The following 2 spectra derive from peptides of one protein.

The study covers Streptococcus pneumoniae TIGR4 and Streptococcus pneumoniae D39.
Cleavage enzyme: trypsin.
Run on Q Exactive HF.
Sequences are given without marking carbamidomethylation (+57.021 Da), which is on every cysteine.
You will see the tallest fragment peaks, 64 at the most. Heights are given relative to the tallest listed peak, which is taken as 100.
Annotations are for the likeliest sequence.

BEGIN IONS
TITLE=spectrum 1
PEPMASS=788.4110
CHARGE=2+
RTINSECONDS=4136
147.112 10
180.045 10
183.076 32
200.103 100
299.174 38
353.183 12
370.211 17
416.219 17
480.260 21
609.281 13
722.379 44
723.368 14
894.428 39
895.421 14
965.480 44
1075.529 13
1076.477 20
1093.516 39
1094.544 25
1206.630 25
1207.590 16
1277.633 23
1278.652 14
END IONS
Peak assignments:
  183.076 b2-NH3
  200.103 b2
  299.174 b3
  353.183 b4-NH3
  370.211 b4
  480.260 y4
  722.379 y6
  894.428 y8
  965.480 y9
  1075.529 y10-H2O
  1093.516 y10
  1206.630 y11
  1277.633 y12
Peptide call: AQVALQAGDLETFGR
Estimated probability: 99%

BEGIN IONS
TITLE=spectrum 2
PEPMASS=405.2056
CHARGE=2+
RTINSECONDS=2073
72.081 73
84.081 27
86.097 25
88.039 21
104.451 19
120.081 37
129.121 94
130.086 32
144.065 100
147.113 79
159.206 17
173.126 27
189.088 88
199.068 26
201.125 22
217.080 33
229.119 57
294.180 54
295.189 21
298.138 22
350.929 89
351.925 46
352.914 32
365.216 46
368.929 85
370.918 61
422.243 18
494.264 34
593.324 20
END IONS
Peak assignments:
  72.081 imm. V
  84.081 imm. K-NH3
  88.039 a1
  120.081 imm. F
  130.086 y1-NH3
  147.113 y1
  189.088 a2
  199.068 b2-H2O
  217.080 b2
  229.119 VE internal
  294.180 y2
  298.138 b3-H2O
  365.216 y3
  494.264 y4
  593.324 y5
Peptide call: DTVEAFK
Estimated probability: 99%

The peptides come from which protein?
Galactokinase (galK, Q97NZ6, Streptococcus pneumoniae).

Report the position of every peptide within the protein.
AQVALQAGDLETFGR (288-302), DTVEAFK (356-362).

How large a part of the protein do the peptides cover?
The peptides include 22 of the 392 residues of the protein (6%).